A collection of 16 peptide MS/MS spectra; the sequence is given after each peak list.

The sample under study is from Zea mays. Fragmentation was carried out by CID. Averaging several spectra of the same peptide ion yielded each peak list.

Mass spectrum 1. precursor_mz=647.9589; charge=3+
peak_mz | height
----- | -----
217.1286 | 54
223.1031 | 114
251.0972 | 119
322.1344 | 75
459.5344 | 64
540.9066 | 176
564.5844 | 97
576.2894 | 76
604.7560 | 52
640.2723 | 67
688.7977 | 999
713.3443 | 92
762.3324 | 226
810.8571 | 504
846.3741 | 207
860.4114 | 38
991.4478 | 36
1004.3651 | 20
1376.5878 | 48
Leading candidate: SYAPFPAGC[+57.0215]MFHSDGGLK - 0.99
Residues whose order the peaks leave open: S1-Y2, G8-C9, S13-K18
Peaks accounted for: 688.7977: y13²⁺ | 810.8571: y15²⁺ | 762.3324: y14²⁺ | 846.3741: y16²⁺ | 540.9066: y15³⁺ | 251.0972: b2 | 223.1031: a2 | 564.5844: y16³⁺ | 713.3443: y7 | 576.2894: y6 | 322.1344: b3 | 640.2723: y12²⁺ | 604.7560: y11²⁺ | 1376.5878: y13 | 860.4114: y8 | 991.4478: y9

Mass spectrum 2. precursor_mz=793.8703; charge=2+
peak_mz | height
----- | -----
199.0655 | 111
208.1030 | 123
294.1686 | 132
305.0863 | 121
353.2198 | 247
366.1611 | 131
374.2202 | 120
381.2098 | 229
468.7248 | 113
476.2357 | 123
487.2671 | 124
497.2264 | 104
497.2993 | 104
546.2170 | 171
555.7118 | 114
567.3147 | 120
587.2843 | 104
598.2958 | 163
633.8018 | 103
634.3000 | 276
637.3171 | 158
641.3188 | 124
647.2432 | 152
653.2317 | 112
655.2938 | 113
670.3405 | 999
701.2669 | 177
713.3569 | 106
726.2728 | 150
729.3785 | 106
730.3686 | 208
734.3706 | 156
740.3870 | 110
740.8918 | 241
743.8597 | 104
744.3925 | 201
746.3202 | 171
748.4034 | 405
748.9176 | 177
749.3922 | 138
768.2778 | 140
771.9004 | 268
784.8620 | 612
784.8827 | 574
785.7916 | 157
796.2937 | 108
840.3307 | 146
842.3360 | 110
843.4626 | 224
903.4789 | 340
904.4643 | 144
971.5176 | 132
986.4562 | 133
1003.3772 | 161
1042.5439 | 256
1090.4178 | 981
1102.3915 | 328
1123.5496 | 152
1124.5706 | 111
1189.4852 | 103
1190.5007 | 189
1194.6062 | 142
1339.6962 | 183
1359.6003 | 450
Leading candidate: QVGLVSYNYEDDGK - 0.90
Residues whose order the peaks leave open: Q1-V2, G3-L4, Y9-K14
Peaks accounted for: 1090.4178: y9 | 784.8620: parent-H2O²⁺ | 1359.6003: y12 | 381.2098: b4-NH3 | 730.3686: b7-NH3 | 546.2170: y5-NH3 | 1003.3772: y8 | 726.2728: y6 | 840.3307: y7 | 567.3147: b6-NH3 | 729.3785: b7-H2O | 497.2993: b5 | 1189.4852: y10

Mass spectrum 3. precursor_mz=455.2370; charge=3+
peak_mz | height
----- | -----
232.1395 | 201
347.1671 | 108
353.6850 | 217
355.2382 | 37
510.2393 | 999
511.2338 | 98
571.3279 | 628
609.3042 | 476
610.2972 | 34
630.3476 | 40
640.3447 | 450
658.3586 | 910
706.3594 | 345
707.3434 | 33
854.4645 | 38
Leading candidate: RVVTDSPVYDGR - 0.99
Residues whose order the peaks leave open: R1-V3, T4-D5, G11-R12
Peaks accounted for: 510.2393: y4 | 658.3586: b6 | 571.3279: b5 | 609.3042: y5 | 640.3447: b6-H2O | 706.3594: y6 | 353.6850: y6²⁺ | 232.1395: y2 | 347.1671: y3 | 511.2338: y4 M+1 | 854.4645: b8 | 355.2382: b3 | 610.2972: y5 M+1

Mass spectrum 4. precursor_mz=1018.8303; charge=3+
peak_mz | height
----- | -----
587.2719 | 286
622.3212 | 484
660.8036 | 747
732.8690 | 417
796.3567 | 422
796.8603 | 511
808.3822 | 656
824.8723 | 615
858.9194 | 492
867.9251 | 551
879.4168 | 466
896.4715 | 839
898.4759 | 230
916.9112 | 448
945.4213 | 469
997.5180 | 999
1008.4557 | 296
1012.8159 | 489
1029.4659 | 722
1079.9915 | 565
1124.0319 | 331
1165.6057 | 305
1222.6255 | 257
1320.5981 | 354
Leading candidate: TDVDRPVITPAGPSGPSSPQSEAGESNVFR - 0.90
Residues whose order the peaks leave open: T1-R5, P6-I8, P10-A11, P13-S14, P16-S18, P19-S21, G24-E25, S26-R30
Peaks accounted for: 997.5180: b9 | 896.4715: b8 | 660.8036: y12²⁺ | 1029.4659: y21²⁺ | 808.3822: y7 | 824.8723: y16²⁺ | 1079.9915: y22²⁺ | 867.9251: b18²⁺ | 796.8603: y15²⁺ M+1 | 858.9194: b18-H2O²⁺ | 1012.8159: parent-H2O³⁺ | 622.3212: y5 | 945.4213: y19²⁺ | 879.4168: y8 | 916.9112: y18²⁺ | 796.3567: y15²⁺ | 1320.5981: y12 | 1124.0319: b23²⁺ | 1165.6057: b11 | 1008.4557: y9 | 587.2719: b5 | 1222.6255: b12

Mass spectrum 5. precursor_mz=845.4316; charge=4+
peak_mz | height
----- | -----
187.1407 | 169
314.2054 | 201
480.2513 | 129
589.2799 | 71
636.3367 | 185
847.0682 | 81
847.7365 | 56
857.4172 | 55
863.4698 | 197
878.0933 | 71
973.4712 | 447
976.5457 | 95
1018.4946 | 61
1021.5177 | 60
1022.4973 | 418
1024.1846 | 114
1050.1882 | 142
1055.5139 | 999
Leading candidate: TIVFPEDIHGIDKPQSDFESFLNIGVWFK - 0.90
Residues whose order the peaks leave open: T1-I2, P5-D12, K13-F21, N23-I24, G25-V26, W27-K29
Peaks accounted for: 1055.5139: y27³⁺ | 973.4712: y25³⁺ | 1022.4973: y26³⁺ | 314.2054: b3 | 863.4698: y7 | 636.3367: y5 | 187.1407: a2 | 480.2513: y3 | 976.5457: y8 | 1021.5177: y17²⁺

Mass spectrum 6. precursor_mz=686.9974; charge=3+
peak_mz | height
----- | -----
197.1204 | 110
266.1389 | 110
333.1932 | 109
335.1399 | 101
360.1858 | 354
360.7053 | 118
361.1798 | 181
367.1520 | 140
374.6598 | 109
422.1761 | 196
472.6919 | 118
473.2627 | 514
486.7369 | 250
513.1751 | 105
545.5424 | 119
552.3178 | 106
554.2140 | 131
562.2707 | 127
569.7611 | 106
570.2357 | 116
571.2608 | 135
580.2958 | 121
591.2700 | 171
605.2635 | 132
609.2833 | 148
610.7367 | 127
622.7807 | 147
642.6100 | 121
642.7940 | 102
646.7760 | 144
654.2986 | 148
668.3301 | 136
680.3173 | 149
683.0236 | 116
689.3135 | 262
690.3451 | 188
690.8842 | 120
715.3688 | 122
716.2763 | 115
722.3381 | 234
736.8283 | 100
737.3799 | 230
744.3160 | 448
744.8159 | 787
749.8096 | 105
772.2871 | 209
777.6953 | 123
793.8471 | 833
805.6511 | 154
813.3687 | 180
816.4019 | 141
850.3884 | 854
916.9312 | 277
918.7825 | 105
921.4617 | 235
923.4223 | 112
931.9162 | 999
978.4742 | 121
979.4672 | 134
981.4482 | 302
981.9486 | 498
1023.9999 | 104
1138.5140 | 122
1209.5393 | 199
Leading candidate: PVYLVDYAC[+57.0215]YKPPASC[+57.0215]R - 0.99
Residues whose order the peaks leave open: D6-Y7, Y10-A14, C16-R17
Peaks accounted for: 931.9162: y15²⁺ | 850.3884: y14²⁺ | 793.8471: y13²⁺ | 744.8159: y12²⁺ M+1 | 473.2627: b4 | 981.9486: y16²⁺ M+1 | 744.3160: y12²⁺ | 360.1858: b3 | 981.4482: y16²⁺ | 921.4617: b8 | 1209.5393: y10 | 422.1761: y3 | 979.4672: y8 M+1 | 605.2635: y10²⁺ | 1138.5140: y9 | 978.4742: y8 | 923.4223: y15-NH3²⁺ | 197.1204: b2 | 569.7611: y9²⁺ | 335.1399: y2

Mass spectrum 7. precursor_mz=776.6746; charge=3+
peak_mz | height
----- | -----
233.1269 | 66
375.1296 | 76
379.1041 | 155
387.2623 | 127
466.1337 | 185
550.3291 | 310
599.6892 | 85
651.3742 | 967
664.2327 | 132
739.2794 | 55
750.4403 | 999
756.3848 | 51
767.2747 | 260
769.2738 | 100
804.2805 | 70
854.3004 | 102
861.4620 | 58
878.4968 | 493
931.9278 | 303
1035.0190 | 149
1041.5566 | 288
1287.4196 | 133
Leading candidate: SMC[+57.0215]SPGFSC[+57.0215]DSAYQVTYIVR - 0.99
Residues whose order the peaks leave open: S1-C3, P5-F7, C9-A12, I18-R20
Peaks accounted for: 750.4403: y6 | 651.3742: y5 | 878.4968: y7 | 550.3291: y4 | 931.9278: y16²⁺ | 1041.5566: y8 | 767.2747: b7 | 466.1337: b4 | 379.1041: b3 | 1287.4196: b12 | 664.2327: int. PGFSC[+57.0215]D | 387.2623: y3 | 854.3004: b8 | 861.4620: y7-NH3 | 739.2794: a7

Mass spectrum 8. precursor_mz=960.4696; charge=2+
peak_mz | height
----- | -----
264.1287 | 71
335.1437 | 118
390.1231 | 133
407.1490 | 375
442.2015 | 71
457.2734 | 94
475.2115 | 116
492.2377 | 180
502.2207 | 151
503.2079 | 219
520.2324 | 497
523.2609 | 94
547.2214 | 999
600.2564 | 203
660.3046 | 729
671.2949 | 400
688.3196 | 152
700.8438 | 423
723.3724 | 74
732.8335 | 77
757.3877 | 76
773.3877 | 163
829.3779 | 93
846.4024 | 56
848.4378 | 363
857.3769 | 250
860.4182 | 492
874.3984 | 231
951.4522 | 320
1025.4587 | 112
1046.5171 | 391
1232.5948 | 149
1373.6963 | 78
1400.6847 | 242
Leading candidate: QYDLPAWSVSILPDC[+57.0215]R - 0.99
Residues whose order the peaks leave open: Q1-D3, P5-A6, S8-V9, P13-D14, C15-R16
Peaks accounted for: 547.2214: y4 | 660.3046: y5 | 520.2324: b4 | 860.4182: y7 | 700.8438: y12²⁺ | 671.2949: b6-NH3 | 1046.5171: y9 | 407.1490: b3 | 951.4522: parent-H2O²⁺ | 857.3769: b7-NH3 | 1400.6847: y12 | 874.3984: b7 | 503.2079: b4-NH3 | 600.2564: b5-NH3 | 492.2377: a4 | 773.3877: y6 | 688.3196: b6 | 502.2207: b4-H2O | 1232.5948: y10 | 390.1231: b3-NH3 | 335.1437: y2 | 1373.6963: b12 | 757.3877: y13²⁺ | 264.1287: a2 | 442.2015: int. PAWS | 846.4024: a7

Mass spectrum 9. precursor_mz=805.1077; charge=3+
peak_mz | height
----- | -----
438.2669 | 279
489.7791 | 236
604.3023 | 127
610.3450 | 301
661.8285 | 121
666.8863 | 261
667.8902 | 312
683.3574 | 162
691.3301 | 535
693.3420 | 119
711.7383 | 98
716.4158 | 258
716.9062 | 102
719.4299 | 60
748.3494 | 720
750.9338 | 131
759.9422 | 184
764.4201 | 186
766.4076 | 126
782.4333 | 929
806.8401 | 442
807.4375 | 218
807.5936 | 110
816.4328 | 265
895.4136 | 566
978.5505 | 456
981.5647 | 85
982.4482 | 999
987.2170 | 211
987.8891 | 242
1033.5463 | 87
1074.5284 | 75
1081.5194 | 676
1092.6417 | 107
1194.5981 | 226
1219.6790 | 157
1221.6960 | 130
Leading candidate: QLVN[+0.9840]GGLVPVIQIVSFGSDLSNR - 0.95
Residues whose order the peaks leave open: Q1-L7, P9-V10, D19-R23
Peaks accounted for: 982.4482: y9 | 782.4333: b8 | 748.3494: y7 | 1081.5194: y10 | 895.4136: y8 | 691.3301: y6 | 978.5505: b10 | 438.2669: int. PVIQ | 816.4328: y15²⁺ | 1194.5981: y11 | 764.4201: b8-H2O | 683.3574: b7 | 1219.6790: b12 | 604.3023: y5 | 661.8285: y12²⁺

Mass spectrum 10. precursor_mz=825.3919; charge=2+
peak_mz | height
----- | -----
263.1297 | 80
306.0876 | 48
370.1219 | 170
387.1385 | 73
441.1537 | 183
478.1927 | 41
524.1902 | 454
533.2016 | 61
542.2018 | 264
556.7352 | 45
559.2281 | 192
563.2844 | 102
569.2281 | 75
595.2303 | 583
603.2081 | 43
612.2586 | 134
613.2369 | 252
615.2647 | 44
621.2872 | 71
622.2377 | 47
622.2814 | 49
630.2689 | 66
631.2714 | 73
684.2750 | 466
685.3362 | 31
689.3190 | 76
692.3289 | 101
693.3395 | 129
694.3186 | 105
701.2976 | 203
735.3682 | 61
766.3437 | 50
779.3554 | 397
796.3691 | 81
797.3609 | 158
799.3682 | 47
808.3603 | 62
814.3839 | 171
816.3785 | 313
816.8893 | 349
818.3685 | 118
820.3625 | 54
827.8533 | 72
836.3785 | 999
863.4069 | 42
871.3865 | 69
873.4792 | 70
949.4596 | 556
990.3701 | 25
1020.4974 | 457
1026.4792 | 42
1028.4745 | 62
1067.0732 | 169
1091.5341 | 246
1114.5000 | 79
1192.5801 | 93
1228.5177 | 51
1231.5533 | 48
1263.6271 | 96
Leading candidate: QEEATAALGSEGSRPF - 0.99
Residues whose order the peaks leave open: Q1-E3, G12-R14, P15-F16
Peaks accounted for: 836.3785: y8 | 949.4596: y9 | 684.2750: b7-NH3 | 1020.4974: y10 | 779.3554: y7 | 816.8893: parent-H2O²⁺ M+1 | 816.3785: parent-H2O²⁺ | 542.2018: b5-NH3 | 613.2369: b6-NH3 | 1091.5341: y11 | 701.2976: b7 | 559.2281: b5 | 441.1537: b4-NH3 | 814.3839: b8 | 370.1219: b3-NH3 | 797.3609: b8-NH3 | 612.2586: b6-H2O | 818.3685: y8-H2O | 694.3186: b14²⁺ | 563.2844: y5 | 692.3289: y6 | 1263.6271: y13 | 1192.5801: y12 | 796.3691: b8-H2O | 263.1297: y2 | 387.1385: b3 | 630.2689: b6

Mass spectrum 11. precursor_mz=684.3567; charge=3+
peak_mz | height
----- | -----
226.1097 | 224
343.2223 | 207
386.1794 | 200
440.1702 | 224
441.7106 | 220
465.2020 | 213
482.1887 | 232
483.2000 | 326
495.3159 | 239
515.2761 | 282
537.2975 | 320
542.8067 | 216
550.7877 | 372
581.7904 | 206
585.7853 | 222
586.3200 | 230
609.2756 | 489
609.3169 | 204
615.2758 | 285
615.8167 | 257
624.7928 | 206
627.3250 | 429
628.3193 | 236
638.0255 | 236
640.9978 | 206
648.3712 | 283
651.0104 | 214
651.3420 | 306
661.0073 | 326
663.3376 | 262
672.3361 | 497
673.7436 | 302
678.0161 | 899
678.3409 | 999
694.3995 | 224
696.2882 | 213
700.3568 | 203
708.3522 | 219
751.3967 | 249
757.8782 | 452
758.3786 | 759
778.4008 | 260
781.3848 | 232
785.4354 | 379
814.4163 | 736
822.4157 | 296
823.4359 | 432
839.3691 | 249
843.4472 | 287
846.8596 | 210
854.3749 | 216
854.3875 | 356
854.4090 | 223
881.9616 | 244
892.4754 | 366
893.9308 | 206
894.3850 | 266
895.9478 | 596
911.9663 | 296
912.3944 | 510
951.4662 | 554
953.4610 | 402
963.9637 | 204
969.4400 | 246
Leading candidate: TAGHN[+0.9840]ILLAHAEAVDLYNK - 0.99
Species: Zea mays
Residues whose order the peaks leave open: T1-N5, N18-K19
Peaks accounted for: 678.3409: parent-H2O³⁺ | 758.3786: b15²⁺ M+1 | 814.4163: b16²⁺ | 895.9478: b17²⁺ | 951.4662: y8 | 672.3361: y12²⁺ | 757.8782: b15²⁺ | 785.4354: y14²⁺ | 550.7877: b11²⁺ | 892.4754: b9 | 537.2975: y4 | 822.4157: y7 | 515.2761: b10²⁺ | 663.3376: y12-H2O²⁺ | 615.8167: y11²⁺ | 751.3967: y6 | 482.1887: b5 | 708.3522: b7 | 700.3568: b14²⁺

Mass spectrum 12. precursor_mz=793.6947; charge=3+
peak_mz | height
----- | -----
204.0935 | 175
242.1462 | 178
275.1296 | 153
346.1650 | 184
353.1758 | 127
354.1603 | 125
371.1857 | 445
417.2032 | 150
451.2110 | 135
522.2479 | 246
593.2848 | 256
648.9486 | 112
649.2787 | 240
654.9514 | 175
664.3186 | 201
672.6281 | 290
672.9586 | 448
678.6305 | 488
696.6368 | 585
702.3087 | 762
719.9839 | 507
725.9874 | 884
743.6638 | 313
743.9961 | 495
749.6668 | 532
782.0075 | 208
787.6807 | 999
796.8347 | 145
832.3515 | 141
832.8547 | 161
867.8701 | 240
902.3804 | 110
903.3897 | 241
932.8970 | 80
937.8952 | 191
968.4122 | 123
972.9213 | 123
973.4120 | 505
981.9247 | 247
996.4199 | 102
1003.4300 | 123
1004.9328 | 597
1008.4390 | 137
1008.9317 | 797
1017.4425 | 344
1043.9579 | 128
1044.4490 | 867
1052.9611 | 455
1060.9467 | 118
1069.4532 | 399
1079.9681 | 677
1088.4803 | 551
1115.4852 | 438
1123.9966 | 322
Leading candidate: QLEPAAAEGDHKEEAEDAAAAAAN - 0.90
Residues whose order the peaks leave open: Q1-L2, P4-A19
Peaks accounted for: 787.6807: parent-H2O³⁺ | 1044.4490: b21-NH3²⁺ | 1008.9317: b20-NH3²⁺ | 1079.9681: b22-NH3²⁺ | 1004.9328: y21²⁺ | 1088.4803: b22²⁺ | 973.4120: b19-NH3²⁺ | 1052.9611: b21²⁺ | 371.1857: b3 | 1115.4852: b23-NH3²⁺ | 1069.4532: y22²⁺ | 1017.4425: b20²⁺ | 1123.9966: b23²⁺ | 593.2848: b6-NH3 | 981.9247: b19²⁺ | 522.2479: b5-NH3 | 664.3186: b7-NH3 | 937.8952: b18-NH3²⁺ | 346.1650: y4 | 242.1462: b2 | 204.0935: y2 | 275.1296: y3 | 417.2032: y5 | 1008.4390: b20-H2O²⁺ | 451.2110: b4-NH3 | 1043.9579: b21-H2O²⁺ | 353.1758: b3-H2O | 354.1603: b3-NH3 | 972.9213: b19-H2O²⁺ | 1060.9467: y22-NH3²⁺ | 902.3804: b17-NH3²⁺ | 996.4199: y21-NH3²⁺

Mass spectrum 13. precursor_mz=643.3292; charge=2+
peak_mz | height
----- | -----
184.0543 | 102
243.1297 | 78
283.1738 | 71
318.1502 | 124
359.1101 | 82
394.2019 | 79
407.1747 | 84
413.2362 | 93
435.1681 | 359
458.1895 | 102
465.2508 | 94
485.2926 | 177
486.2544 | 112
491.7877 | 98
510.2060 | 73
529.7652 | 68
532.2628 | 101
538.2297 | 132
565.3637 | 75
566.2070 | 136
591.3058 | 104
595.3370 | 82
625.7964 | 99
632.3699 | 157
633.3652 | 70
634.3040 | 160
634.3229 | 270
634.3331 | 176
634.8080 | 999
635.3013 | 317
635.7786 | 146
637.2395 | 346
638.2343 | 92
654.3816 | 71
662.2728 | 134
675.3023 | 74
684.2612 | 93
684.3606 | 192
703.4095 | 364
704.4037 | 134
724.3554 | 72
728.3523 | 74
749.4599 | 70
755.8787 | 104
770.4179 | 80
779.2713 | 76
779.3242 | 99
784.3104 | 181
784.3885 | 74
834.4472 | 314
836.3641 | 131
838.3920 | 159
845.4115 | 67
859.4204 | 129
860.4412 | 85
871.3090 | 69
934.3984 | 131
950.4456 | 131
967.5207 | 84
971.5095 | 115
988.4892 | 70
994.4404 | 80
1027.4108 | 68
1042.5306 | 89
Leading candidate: QWHMAFPLAGK - 0.99
Residues whose order the peaks leave open: Q1-W2, F6-K11
Peaks accounted for: 634.8080: parent-NH3²⁺ | 703.4095: y7 | 435.1681: b3-NH3 | 637.2395: b5-NH3 | 635.3013: parent-NH3²⁺ M+1 | 834.4472: y8 | 634.3229: parent-H2O²⁺ | 784.3104: b6-NH3 | 632.3699: y6 | 566.2070: b4-NH3 | 704.4037: y7 M+1 | 971.5095: y9 | 486.2544: y9²⁺ | 638.2343: b5-NH3 M+1 | 994.4404: b8-NH3 | 633.3652: y6 M+1

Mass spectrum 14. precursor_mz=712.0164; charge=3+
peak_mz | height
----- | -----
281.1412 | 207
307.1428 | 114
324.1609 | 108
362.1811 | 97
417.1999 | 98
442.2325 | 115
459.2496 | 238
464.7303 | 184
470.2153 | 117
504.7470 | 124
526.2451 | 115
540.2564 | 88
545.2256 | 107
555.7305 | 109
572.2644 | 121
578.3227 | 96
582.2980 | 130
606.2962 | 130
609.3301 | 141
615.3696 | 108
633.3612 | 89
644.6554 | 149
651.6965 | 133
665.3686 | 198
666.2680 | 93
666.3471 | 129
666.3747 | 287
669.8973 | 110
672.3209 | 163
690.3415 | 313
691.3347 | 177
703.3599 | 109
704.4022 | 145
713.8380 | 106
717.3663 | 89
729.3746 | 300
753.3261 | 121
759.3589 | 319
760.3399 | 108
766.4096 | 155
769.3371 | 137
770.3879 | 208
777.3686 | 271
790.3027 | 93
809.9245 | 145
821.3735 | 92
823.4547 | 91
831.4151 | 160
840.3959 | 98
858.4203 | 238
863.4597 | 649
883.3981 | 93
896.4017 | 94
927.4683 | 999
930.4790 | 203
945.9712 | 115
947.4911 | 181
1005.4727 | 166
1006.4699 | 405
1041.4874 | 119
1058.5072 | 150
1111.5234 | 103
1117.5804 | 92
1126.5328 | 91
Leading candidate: TIAEQFSVEAMPTFLFM[+15.9949]R - 0.90
Residues whose order the peaks leave open: T1-F6, V8-E9, P12-T13, L15-R18
Peaks accounted for: 927.4683: y7 | 863.4597: y7-CH4SO | 759.3589: b7-H2O | 690.3415: b6 | 729.3746: y5 | 777.3686: b7 | 459.2496: int. PTFL | 858.4203: b8-H2O | 665.3686: y5-CH4SO | 691.3347: b6 M+1 | 1005.4727: b9 | 672.3209: b6-H2O | 766.4096: y6-CH4SO | 1058.5072: y8 | 582.2980: y4 | 1041.4874: y8-NH3 | 442.2325: int. IAEQ | 526.2451: b5-NH3 | 760.3399: b7-NH3 | 713.8380: y12-H2O²⁺ | 1111.5234: y9-H2O

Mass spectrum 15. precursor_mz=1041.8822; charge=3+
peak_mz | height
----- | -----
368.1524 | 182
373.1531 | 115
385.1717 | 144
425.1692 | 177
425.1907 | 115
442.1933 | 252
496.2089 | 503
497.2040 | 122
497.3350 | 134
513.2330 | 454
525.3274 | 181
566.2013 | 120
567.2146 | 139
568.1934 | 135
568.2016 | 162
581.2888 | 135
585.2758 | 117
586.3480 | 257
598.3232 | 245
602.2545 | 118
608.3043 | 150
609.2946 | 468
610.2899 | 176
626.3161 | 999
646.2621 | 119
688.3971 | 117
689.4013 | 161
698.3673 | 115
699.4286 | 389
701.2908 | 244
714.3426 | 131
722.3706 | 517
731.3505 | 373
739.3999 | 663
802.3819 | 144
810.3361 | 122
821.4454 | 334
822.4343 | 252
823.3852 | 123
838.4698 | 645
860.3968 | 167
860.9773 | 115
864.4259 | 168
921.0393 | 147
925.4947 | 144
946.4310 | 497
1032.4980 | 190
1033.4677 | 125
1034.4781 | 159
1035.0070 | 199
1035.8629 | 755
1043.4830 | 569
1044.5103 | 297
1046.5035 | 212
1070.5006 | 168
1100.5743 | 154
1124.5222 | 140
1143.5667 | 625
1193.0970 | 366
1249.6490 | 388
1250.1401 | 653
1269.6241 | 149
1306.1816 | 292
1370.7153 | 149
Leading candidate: QAGGAGAILVSDESFGEQALTTAHILPATAVK - 0.90
Residues whose order the peaks leave open: Q1-A5, D12-F15, G16-I25, P27-K32
Peaks accounted for: 626.3161: b8 | 1035.8629: parent-H2O³⁺ | 739.3999: b9 | 1250.1401: y24²⁺ M+1 | 838.4698: b10 | 1143.5667: y22²⁺ | 722.3706: b9-NH3 | 496.2089: b7-NH3 | 609.2946: b8-NH3 | 513.2330: b7 | 699.4286: y7 | 1249.6490: y24²⁺ | 1193.0970: y23²⁺ | 821.4454: b10-NH3 | 1306.1816: y25²⁺ | 586.3480: y6 | 442.1933: b6 | 598.3232: a8 | 368.1524: b5-NH3 | 425.1692: b6-NH3 | 610.2899: b8-NH3 M+1 | 608.3043: b8-H2O | 1269.6241: b26²⁺ | 385.1717: b5 | 925.4947: b11 | 497.2040: b7-NH3 M+1 | 860.9773: y17²⁺

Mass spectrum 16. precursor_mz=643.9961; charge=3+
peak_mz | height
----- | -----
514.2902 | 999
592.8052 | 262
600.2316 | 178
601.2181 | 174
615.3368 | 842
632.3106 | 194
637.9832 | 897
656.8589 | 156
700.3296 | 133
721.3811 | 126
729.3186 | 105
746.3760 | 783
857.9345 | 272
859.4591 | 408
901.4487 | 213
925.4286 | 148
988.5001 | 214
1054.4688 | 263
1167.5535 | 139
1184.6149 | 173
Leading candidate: QSSWEKPVELMTPLER - 0.99
Residues whose order the peaks leave open: S3-W4, K6-V8, P13-R16
Peaks accounted for: 514.2902: y4 | 637.9832: parent-H2O³⁺ | 615.3368: y5 | 746.3760: y6 | 859.4591: y7 | 857.9345: y14²⁺ | 1054.4688: b9-NH3 | 988.5001: y8 | 901.4487: y15²⁺ | 600.2316: b5-H2O | 601.2181: b5-NH3 | 656.8589: y11²⁺ | 925.4286: b8-NH3 | 1167.5535: b10-NH3 | 700.3296: b12-NH3²⁺ | 721.3811: y12²⁺